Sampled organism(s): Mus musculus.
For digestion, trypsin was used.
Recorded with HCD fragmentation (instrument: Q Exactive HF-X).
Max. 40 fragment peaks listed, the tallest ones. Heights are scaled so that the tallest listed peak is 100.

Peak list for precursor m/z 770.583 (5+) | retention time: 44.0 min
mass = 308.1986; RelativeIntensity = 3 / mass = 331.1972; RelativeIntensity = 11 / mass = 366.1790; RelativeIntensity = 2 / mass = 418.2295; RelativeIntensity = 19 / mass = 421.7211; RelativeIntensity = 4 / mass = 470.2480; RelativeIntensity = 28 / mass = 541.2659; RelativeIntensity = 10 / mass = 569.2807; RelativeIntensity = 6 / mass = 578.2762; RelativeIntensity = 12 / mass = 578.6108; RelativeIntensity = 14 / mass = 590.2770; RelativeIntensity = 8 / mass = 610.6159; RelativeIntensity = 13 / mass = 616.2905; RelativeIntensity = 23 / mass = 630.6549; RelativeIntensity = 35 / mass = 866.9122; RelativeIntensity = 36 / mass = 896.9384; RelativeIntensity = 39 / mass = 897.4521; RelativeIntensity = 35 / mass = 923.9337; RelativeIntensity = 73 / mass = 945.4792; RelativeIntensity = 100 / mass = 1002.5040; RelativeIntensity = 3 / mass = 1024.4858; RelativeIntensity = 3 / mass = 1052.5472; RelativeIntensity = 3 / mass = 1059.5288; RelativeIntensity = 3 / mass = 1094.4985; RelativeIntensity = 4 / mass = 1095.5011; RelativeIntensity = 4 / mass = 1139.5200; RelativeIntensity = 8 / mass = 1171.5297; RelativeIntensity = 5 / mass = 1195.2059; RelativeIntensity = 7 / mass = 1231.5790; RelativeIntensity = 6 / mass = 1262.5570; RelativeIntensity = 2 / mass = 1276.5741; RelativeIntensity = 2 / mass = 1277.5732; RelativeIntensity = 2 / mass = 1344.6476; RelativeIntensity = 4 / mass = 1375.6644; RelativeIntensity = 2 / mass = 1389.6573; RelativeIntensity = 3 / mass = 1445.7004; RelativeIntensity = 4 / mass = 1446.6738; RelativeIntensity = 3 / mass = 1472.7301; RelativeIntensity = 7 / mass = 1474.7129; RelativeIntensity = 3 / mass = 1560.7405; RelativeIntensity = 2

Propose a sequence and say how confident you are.
  DLHRYPNQDHLTNQNLPPIHTLHQQTFGDSPSK (99%)

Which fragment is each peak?
331.1972  y3
418.2295  y4
590.2770  y6
1094.4985  y10
1231.5790  y11
616.2905  y11++
1344.6476  y12
1445.7004  y13
896.9384  y16++
945.4792  y17++
630.6549  y17+++
366.1790  b3
1024.4858  b8
1139.5200  b9
1276.5741  b10
1389.6573  b11
866.9122  b14++
578.2762  b14+++
923.9337  b15++
308.1986  int LPP
578.6108  b14+++ isotope
1095.5011  y10 isotope
1277.5732  b10 isotope

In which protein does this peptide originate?
Methylcytosine dioxygenase TET2 (Tet2, Q4JK59), residues 1584 to 1616.

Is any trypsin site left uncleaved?
1, after R4.